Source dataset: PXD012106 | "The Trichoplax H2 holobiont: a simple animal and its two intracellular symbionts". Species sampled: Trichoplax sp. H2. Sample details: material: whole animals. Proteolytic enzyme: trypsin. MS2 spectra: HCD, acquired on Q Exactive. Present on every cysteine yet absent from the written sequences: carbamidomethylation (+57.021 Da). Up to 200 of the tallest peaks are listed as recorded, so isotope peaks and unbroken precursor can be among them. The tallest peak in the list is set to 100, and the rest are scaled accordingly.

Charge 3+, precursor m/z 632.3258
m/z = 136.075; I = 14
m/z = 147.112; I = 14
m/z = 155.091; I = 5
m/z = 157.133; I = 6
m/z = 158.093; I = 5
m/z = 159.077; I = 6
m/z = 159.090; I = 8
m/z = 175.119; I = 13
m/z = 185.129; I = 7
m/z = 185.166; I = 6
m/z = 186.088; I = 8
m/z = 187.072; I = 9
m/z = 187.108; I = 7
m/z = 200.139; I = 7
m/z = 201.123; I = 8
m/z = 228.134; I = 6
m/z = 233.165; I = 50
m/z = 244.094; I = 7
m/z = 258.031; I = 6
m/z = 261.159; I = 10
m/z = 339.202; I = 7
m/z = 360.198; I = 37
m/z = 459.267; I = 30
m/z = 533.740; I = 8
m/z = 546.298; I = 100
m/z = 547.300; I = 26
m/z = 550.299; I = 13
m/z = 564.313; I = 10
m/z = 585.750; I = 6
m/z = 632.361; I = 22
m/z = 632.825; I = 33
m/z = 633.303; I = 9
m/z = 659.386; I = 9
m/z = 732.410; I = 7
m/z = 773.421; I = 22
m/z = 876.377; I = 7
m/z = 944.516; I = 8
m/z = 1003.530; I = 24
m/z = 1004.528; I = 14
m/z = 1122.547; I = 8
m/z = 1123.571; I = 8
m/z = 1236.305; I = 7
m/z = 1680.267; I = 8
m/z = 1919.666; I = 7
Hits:
1. GLLHEISEGGENLSVGQR	high
Mods: none
Elemental formula: C79H131N25O29
Theoretical neutral mass: 1893.9545 Da
Explained intensity: 52%
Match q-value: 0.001
Protein: Multidrug resistance-associated protein 1 (TRIADDRAFT_50946, B3S9B6)
Neutral mass: 1893.956 Da
Peak labels: 546.30 is y5, 360.20 is y3, 459.27 is y4, 547.30 is y5 isotope, 773.42 is y7, 550.30 is b5, 175.12 is y1, 659.39 is y6, 187.07 is int(EG), 201.12 is int(IS), 1122.55 is b11, 186.09 is int(GQ), 244.09 is int(EN), 200.14 is int(NL-CO), 732.41 is b7-H2O, 187.11 is int(SV), 159.08 is int(EG-CO), 228.13 is int(NL), 158.09 is y1-NH3